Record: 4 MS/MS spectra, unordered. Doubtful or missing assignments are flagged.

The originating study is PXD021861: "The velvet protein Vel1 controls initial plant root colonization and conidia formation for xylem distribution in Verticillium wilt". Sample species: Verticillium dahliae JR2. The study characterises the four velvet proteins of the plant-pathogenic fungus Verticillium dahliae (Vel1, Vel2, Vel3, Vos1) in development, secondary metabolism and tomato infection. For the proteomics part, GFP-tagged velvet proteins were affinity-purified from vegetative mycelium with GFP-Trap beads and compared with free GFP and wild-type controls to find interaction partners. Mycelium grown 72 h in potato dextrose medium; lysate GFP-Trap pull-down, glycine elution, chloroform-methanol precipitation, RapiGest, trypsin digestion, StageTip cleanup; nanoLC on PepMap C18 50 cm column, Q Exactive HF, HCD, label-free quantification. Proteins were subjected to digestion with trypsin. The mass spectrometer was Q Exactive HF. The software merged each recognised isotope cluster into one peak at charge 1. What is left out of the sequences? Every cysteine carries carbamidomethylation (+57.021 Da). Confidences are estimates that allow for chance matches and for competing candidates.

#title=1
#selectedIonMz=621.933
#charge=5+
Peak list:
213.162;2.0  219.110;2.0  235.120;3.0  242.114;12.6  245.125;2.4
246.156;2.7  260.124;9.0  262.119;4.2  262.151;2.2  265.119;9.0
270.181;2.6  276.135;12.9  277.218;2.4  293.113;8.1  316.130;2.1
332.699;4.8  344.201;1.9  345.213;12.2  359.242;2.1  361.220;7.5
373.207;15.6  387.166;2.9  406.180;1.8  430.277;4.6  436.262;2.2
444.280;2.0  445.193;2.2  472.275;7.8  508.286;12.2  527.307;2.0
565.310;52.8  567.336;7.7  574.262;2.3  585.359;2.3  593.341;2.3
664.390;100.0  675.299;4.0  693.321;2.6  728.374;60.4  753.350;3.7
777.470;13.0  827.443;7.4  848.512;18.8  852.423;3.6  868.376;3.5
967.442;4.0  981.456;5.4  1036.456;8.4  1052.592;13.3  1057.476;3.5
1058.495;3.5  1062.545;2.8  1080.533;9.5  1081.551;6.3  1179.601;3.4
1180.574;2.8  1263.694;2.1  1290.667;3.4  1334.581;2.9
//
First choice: TTGIVLDSGDGVTHVVPIYEGFALPHAIAR
Confidence: 0.90
Bond coverage: 12 of 29
Assignments: 664.390 (y6), 848.512 (y8), 373.207 (b4), 1052.592 (y10), 777.470 (y7), 276.135 (internal-GFA), 242.114 (b3-H2O), 345.213 (a4), 260.124 (b3), 265.119 (internal-YE-CO), 293.113 (internal-YE), 472.275 (b5), 567.336 (y5), 332.699 (y6^2), 430.277 (y4), 235.120 (internal-PH), 246.156 (y2), 270.181 (internal-GIV), 585.359 (b6), 359.242 (y3), 219.110 (internal-FA), 444.280 (a5)

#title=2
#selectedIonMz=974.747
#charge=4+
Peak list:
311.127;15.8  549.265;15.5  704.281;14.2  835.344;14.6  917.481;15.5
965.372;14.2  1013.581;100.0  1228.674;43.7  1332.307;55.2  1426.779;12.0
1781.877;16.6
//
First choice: KYEQPTGLFIDNQFVPASGDEFAITNPVTEVEVLK
Confidence: 0.60
Assignments: 1013.581 (y9), 1228.674 (y11), 549.265 (b4), 917.481 (b8)

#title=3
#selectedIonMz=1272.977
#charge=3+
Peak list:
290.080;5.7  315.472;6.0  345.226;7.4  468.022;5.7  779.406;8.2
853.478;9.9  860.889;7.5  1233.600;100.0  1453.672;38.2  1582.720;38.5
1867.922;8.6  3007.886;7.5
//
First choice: QFFLSGGFATVQPGSLLSINAVEGYPLEDFSAEAVR
Confidence: 0.60
Assignments: 1233.600 (y11), 1582.720 (y14), 1453.672 (y13), 779.406 (y7), 345.226 (y3)

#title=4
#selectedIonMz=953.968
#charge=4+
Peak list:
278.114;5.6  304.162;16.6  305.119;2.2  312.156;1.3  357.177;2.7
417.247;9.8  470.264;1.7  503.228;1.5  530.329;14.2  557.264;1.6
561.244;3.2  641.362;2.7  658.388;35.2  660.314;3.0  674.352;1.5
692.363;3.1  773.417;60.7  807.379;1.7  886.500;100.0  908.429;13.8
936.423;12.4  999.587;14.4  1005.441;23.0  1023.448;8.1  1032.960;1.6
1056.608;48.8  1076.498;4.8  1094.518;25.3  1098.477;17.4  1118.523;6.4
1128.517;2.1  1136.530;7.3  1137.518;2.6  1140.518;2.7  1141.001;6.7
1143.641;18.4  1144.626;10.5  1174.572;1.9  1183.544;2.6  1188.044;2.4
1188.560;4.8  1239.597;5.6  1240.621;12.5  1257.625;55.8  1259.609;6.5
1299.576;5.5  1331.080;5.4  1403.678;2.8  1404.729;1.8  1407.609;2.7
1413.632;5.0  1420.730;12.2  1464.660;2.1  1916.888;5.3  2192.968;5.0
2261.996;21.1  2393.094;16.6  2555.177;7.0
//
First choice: KFESSISEWYPPGHGDVFESLYNSGILDQLIER
Confidence: 0.99
Bond coverage: 15 of 32
Assignments: 886.500 (y7), 773.417 (y6), 1056.608 (y9), 658.388 (y5), 1094.518 (b9), 2261.996 (b20-H2O), 1143.641 (y10), 304.162 (y2), 2393.094 (b21), 999.587 (y8), 530.329 (y4), 908.429 (b8), 417.247 (y3), 278.114 (internal-YN), 1916.888 (b17), 1076.498 (b9-H2O), 1188.560 (b21-NH3^2), 561.244 (internal-PPGHGD), 692.363 (b6), 1140.518 (b20^2), 641.362 (y5-NH3), 357.177 (internal-LDQ), 1188.044 (b21-H2O^2), 470.264 (internal-ILDQ), 674.352 (b6-H2O)